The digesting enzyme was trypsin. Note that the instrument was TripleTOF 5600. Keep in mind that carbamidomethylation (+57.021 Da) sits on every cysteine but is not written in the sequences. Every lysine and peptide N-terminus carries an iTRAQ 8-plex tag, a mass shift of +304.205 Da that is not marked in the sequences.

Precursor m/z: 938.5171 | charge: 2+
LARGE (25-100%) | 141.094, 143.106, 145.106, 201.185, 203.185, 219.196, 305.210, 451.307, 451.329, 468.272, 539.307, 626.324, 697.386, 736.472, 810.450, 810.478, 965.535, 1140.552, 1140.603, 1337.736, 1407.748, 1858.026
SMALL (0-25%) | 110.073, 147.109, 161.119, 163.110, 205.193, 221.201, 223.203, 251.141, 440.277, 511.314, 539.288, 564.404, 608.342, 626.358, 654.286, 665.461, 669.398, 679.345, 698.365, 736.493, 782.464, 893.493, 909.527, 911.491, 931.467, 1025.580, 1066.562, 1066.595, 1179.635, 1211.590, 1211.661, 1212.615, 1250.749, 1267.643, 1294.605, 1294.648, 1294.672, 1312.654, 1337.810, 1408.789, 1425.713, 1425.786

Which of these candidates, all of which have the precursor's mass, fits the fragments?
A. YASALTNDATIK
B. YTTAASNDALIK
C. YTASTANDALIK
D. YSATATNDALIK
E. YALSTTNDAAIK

A fits best. How many b and y ions match? 21 for A, 6 for B, 6 for C, 8 for D and 9 for E.

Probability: 99%
Peak labels:
451.329: y1
564.404: y2
665.461: y3
736.493: y4
965.535: y6
1066.595: y7
1250.749: y9
1337.736: y10
669.398: y10^2
1408.789: y11
468.272: b1
539.307: b2
626.358: b3
697.386: b4
810.478: b5
911.491: b6
1025.580: b7
1140.603: b8
1211.590: b9
1312.654: b10
1425.786: b11
608.342: b3-H2O
679.345: b4-H2O
893.493: b6-H2O
1294.648: b10-H2O
1407.748: b11-H2O
440.277: a1
511.314: a2
305.210: cleaved tag